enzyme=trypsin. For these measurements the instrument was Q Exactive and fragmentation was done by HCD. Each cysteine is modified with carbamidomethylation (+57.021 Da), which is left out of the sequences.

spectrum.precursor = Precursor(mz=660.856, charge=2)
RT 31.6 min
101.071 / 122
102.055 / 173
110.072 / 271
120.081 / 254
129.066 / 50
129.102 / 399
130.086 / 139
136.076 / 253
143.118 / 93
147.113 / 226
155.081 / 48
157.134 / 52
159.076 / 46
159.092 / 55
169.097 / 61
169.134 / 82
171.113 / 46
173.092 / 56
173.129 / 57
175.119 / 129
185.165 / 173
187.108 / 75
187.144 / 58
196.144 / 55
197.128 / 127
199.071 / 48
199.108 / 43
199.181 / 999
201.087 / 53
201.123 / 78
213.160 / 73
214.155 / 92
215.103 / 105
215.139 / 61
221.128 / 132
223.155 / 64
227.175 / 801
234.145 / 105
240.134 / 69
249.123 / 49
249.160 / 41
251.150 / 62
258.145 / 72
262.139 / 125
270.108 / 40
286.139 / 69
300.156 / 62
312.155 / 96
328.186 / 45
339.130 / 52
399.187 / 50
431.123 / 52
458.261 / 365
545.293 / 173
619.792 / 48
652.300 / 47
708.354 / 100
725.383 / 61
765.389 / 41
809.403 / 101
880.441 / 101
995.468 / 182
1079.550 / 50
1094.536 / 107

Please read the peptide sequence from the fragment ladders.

With m/z 660.856 and charge 2+, the precursor has a neutral mass of 1319.697 Da.

The y series is read from the C-terminus and starts from water plus a proton (19.018):
y1 147.113: +128.095 = K
y2 262.139: +115.026 = D
y4 458.261: +196.122 = a gap that may be P + V (this step gives no order)
y5 545.293: +87.032 = S
y6 708.354: +163.061 = Y
y7 809.403: +101.049 = T
y8 880.441: +71.038 = A
y9 995.468: +115.027 = D
y10 1094.536: +99.068 = V
MH+ minus the last y ion: 226.17 = perhaps L/I + L/I

Reading, N- to C-terminus: (226.17 Da)VDATYS(196.122 Da)DK (unresolved stretches are given as masses).

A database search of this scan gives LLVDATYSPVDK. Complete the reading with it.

LL accounts for the 226.17 gap (calc. 226.168).
PV accounts for the 196.122 gap (calc. 196.121).
Total: 1319.697 Da calculated, 1319.697 Da from the precursor.

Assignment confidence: 99%
Assigned peaks: y1-H2O = 129.102 | y1-NH3 = 130.086 | Imm-Y = 136.076 | y1 = 147.113 | int. AT-H2O = 155.081 | int. PV-CO = 169.134 | int. AT = 173.092 | int. LV-CO = 185.165 | int. VD-CO = 187.108 | int. PV = 197.128 | a2 = 199.181 | int. LV = 213.160 | int. VD = 215.103 | b2 = 227.175 | y2 = 262.139 | int. VDA = 286.139 | int. PVD = 312.155 | int. LVD = 328.186 | int. SPVD = 399.187 | y4 = 458.261 | y5 = 545.293 | y6 = 708.354 | y7 = 809.403 | y8 = 880.441 | y9 = 995.468 | y10 = 1094.536